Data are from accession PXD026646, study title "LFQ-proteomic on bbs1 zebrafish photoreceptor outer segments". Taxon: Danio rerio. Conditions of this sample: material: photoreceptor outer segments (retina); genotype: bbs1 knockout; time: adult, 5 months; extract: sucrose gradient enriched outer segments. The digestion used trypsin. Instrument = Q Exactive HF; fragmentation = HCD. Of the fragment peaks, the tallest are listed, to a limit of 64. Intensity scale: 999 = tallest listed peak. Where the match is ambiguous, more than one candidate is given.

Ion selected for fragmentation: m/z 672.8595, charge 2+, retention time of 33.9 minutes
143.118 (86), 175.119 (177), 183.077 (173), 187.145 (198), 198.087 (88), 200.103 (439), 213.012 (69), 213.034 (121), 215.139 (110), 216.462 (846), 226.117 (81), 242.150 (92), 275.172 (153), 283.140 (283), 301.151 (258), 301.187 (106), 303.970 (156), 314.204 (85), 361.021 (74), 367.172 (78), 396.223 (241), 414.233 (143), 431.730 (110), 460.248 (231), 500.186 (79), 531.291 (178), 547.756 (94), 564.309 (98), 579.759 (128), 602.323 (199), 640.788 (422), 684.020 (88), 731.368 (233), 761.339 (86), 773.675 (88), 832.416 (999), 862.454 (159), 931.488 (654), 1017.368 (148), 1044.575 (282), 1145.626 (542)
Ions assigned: 183.08 = b2-NH3; 187.15 = internal TL-CO; 200.10 = b2; 215.14 = internal TL; 275.17 = y3; 283.14 = b3-H2O; 301.15 = b3; 396.22 = b4-H2O; 414.23 = b4; 460.25 = y5; 531.29 = y6; 564.31 = y12-H2O++; 602.32 = y7; 731.37 = y8; 832.42 = y9; 931.49 = y10; 1044.58 = y11; 1145.63 = y12
Call: AQTLVTEAAGQGAK
Est. probability: 0.99
PTMs: none; Molecular formula: C56H97N17O21; Theoretical neutral mass: 1343.7045 Da; Matched intensity: 61%; Bond coverage: 9 of 13; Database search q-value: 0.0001; Protein: omega-amidase (nit2, F1R818); Residues: 31-44; Organism: Danio rerio; Precursor neutral mass: 1343.704 Da; Order not fixed by the main ion series: A1-Q2, G10-Q11, G12-K14